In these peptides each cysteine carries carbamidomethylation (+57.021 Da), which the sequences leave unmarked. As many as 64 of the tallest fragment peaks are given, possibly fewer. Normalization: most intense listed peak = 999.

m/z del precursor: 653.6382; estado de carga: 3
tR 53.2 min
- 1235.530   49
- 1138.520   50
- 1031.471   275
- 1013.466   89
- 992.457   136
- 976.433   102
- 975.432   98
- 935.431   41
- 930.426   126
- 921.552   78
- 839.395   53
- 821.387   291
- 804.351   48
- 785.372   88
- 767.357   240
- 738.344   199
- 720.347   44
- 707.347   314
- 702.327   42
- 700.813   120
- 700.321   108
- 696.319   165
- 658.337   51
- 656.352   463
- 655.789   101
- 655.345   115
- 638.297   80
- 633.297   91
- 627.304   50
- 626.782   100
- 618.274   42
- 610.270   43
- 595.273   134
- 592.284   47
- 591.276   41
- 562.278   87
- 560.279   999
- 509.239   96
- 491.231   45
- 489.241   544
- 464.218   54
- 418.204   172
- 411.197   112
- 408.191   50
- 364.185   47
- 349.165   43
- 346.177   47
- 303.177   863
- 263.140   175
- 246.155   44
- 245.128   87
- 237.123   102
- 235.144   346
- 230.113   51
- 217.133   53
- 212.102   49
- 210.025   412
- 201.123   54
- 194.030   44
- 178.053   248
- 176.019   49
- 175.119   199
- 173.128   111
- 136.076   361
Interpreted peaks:
175.119 y1
303.177 y2
418.204 y3
489.241 y4
560.279 y5
707.347 y6
821.387 y7
411.197 y7²⁺
935.431 y8
992.457 y9
245.128 b2
408.191 b3
509.239 b4
738.344 b6
839.395 b7
1138.520 b10
975.432 y9-NH3
767.357 y14-H2O²⁺
491.231 b4-H2O
1235.530 b11-NH3
217.133 a2
212.102 internal TQ-H2O
230.113 internal TQ
591.276 internal PYTTQ
136.076 imm(Y)
976.433 y9-NH3 iso1
Call: FPYTTQTQGNNFAADQR (confident)
PTMs: none
Formula: C85H123N25O29
Explained intensity: 55%
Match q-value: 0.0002
Protein match: C-phycocyanin alpha subunit (cpcA, Q54715)
Measured neutral mass: 1957.893 Da
Order taken from the database: F1-P2, T5-Q6

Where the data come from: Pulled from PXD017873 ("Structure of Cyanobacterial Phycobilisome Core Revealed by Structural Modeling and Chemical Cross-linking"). Taxon: Synechocystis sp. PCC 6803 substr. GT-S. Experimental condition: treatment: BS3 chemical cross-linking. Proteolysis was carried out with trypsin. The mass spectrometer used for acquisition was Q Exactive HF.